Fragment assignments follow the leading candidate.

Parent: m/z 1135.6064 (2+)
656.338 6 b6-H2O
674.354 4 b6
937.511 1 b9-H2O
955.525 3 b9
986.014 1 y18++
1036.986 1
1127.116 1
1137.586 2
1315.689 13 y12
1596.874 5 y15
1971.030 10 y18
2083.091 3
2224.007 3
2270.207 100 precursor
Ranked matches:
1) VSLPNYPAIPSDATLEVQSLR | tentative
Precursor neutral mass: 2269.198 Da

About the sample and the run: The sample was prepared from Homo sapiens. The study asks which factors drive structural valve deterioration of bioprosthetic heart valves fixed with ethylene glycol diglycidyl ether (EGDE) instead of glutaraldehyde. Proteomes of EGDE-treated bioprosthetic valves explanted because of structural valve deterioration were compared with native aortic valves excised for calcific aortic valve disease. Digested with trypsin. The mass spectrometer used for acquisition was maXis.